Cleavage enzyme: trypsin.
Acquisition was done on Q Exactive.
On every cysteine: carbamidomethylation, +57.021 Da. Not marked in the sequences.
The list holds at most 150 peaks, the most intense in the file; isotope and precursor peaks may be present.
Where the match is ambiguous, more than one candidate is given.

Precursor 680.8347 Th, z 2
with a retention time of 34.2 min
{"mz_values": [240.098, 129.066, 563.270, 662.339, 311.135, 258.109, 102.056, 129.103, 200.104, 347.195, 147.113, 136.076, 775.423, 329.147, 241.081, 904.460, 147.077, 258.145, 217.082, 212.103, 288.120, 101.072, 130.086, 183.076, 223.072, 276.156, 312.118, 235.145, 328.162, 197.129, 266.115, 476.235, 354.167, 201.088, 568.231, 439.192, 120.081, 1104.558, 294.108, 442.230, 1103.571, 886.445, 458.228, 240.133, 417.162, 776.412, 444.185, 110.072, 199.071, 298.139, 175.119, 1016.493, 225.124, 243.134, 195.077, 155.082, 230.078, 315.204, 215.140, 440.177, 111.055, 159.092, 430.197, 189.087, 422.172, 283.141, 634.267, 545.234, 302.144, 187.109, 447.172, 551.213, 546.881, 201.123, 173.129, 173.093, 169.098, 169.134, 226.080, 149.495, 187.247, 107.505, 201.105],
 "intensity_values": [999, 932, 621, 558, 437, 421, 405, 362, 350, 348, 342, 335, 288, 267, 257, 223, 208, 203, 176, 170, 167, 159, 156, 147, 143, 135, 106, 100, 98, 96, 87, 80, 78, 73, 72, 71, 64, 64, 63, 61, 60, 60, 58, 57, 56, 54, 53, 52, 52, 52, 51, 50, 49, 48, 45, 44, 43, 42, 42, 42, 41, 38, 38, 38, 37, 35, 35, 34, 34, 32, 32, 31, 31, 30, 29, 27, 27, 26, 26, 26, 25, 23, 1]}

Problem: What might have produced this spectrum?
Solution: EQAQEIVSEAEK
Reliability: 99%
Alternative assignments: none

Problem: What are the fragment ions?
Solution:
147.113 y1
276.156 y2
347.195 y3
476.235 y4
563.270 y5
662.339 y6
775.423 y7
904.460 y8
1103.571 y10
258.109 b2
329.147 b3
129.103 y1-H2O
130.086 y1-NH3
258.145 y2-H2O
458.228 y4-H2O
886.445 y8-H2O
240.098 b2-H2O
241.081 b2-NH3
311.135 b3-H2O
312.118 b3-NH3
439.192 b4-H2O
440.177 b4-NH3
102.056 a1
169.098 internal-VS-H2O
173.093 internal-EA-CO
183.076 internal-EA-H2O
187.109 internal-VS
189.087 internal-SE-CO
199.071 internal-SE-H2O
200.104 internal-QA
201.088 internal-EA
215.140 internal-EI-CO
217.082 internal-SE
225.124 internal-EI-H2O
243.134 internal-EI
288.120 internal-SEA
328.162 internal-QAQ
417.162 internal-SEAE
442.230 internal-AQEI
101.072 imm Q
201.105 internal-QA iso1

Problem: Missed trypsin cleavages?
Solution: Zero.